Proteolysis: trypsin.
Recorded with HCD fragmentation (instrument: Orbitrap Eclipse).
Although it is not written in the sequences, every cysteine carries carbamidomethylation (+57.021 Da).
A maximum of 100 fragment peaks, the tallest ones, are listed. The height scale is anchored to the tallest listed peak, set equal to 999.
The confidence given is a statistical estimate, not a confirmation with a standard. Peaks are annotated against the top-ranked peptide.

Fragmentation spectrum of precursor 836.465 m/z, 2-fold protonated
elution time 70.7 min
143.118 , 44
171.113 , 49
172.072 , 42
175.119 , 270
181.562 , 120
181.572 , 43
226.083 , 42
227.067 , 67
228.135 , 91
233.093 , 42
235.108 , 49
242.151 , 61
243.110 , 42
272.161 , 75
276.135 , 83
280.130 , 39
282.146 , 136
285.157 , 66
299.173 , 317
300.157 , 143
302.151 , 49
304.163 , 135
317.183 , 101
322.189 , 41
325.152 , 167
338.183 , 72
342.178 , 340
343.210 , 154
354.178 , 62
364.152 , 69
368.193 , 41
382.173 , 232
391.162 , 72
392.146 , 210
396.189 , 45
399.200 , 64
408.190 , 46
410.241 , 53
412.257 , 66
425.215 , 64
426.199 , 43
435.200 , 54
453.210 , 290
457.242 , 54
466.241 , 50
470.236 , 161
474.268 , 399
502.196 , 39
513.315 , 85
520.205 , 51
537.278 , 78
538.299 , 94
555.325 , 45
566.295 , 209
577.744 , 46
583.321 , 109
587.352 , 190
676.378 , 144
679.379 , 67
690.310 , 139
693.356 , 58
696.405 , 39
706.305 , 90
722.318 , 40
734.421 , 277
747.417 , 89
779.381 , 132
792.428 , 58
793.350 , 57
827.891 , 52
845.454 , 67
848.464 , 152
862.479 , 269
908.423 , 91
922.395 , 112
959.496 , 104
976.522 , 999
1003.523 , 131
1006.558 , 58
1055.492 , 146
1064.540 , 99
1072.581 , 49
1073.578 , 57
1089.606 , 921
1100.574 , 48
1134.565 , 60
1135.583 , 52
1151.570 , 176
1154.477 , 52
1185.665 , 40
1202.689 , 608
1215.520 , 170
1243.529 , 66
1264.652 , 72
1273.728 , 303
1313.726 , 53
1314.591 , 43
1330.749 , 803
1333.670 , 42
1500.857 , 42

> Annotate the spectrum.
y1 +R	175.119
y2 +E	304.163
y3 +K[Acetyl]	474.268
y4 +I	587.352
y5 +F	734.421
y6 +Q	862.479
y7 +N	976.522
y8 +L	1089.606
y9 +L	1202.689
y10 +A	1273.728
y11 +G	1330.749
y12 +K[Acetyl]	1500.857
b2 +GN	172.072
b3 +K[Acetyl]	342.178
b4 +G	399.200
b5 +A	470.236
b6 +L	583.321
b7 +L	696.405
y3-17	457.242
y6-17	845.454
y7-17	959.496
y8-17	1072.581
y9-17	1185.665
y11-17	1313.726
b3-17	325.152
b4-17	382.173
b5-17	453.210
b6-17	566.295
b7-17	679.379
b12-17^2+	676.378
a6	555.325
internal K[Acetyl]G	228.135
internal GAL	242.151
internal NQ	243.110
internal K[Acetyl]E-28	272.161
internal QF	276.135
internal K[Acetyl]E-18	282.146
internal NK[Acetyl]	285.157
internal K[Acetyl]GA	299.173
internal K[Acetyl]E	300.157
internal K[Acetyl]GAL	412.257
immonium K(ac)	143.118
y8-17 iso1	1073.578

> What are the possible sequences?
GNK[Acetyl]GALLNQFIK[Acetyl]ER (prob. 0.90)

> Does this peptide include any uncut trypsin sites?
Count: 0.

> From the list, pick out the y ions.
y1, y2, y3, y4, y5, y6, y7, y8, y9, y10, y11 and y12.